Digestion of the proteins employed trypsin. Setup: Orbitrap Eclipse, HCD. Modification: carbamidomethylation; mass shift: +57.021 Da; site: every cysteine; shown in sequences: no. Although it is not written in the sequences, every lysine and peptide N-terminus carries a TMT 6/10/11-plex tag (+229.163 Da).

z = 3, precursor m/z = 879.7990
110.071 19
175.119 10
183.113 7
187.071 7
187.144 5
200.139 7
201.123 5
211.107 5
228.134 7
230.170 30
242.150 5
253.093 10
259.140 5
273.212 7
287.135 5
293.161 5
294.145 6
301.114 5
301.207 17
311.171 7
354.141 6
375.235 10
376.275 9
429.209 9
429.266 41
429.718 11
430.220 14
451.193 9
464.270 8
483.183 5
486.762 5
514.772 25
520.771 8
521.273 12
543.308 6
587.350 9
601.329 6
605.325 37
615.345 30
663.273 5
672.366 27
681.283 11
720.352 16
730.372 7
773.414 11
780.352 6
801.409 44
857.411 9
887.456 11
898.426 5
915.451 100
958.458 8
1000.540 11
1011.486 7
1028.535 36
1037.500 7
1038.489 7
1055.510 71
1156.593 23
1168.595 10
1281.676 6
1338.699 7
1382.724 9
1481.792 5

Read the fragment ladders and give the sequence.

The neutral mass is 2636.375 Da for the 3+ precursor at m/z 879.7990.

The y-ion series, read from the C-terminus, with a start of 19.018 (water plus a proton):
y1 175.119: +156.101 = R
y3 375.235: +200.116 = a gap that may be L/I + S, or T + V (this step gives no order)
y5 605.325: +230.090 = a gap that may be E + T, or M + V (this step gives no order)
y6 720.352: +115.027 = D
y7 857.411: +137.059 = H
y8 958.458: +101.047 = T
y9 1055.510: +97.052 = P
y10 1168.595: +113.085 = L/I
y11 1281.676: +113.081 = L/I
y12 1382.724: +101.048 = T
y13 1481.792: +99.068 = V
Last y ion to MH+: 1155.59 = a gap, left open

b series | from N-terminus | start H+ (1.007):
b1 301.207: +300.200 = A with the terminal +229.16
b2 429.266: +128.059 = Q
b3 615.345: +186.079 = W
b4 672.366: +57.021 = G
b5 801.409: +129.043 = E
b6 915.451: +114.042 = N
b7 1028.535: +113.084 = L/I
b8 1156.593: +128.058 = Q

Partial sequence: AQWGENLQVTLLPTHD[230.090][200.116]R. L = Leu or Ile.

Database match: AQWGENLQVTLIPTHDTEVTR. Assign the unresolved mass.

TE weighs 230.090, for the gap of 230.090.
VT weighs 200.116, for the gap of 200.116.
Whole peptide: calculated 2636.376 Da, measured 2636.375.

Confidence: 99%
What each peak is: Imm-H at 110.071 | y1 at 175.119 | int. VT-H2O at 183.113 | int. GE at 187.071 | int. NL-CO at 200.139 | int. VT at 201.123 | int. NL at 228.134 | intact tag at 230.170 | int. LQ at 242.150 | int. HD at 253.093 | y2-NH3 at 259.140 | a1 at 273.212 | int. GEN at 301.114 | b1 at 301.207 | int. THD at 354.141 | y3 at 375.235 | y7 2+ at 429.209 | b2 at 429.266 | int. PTHD at 451.193 | int. HDTE at 483.183 | a3 at 587.350 | y5 at 605.325 | b3 at 615.345 | b4 at 672.366 | int. PTHDTE at 681.283 | y6 at 720.352 | a5 at 773.414 | b5 at 801.409 | y7 at 857.411 | a6 at 887.456 | b6-NH3 at 898.426 | b6 at 915.451 | y8 at 958.458 | a7 at 1000.540 | b7 at 1028.535 | y9-H2O at 1037.500 | y9-NH3 at 1038.489 | y9 at 1055.510 | b8 at 1156.593 | y10 at 1168.595 | y11 at 1281.676 | b10-H2O at 1338.699 | y12 at 1382.724 | y13 at 1481.792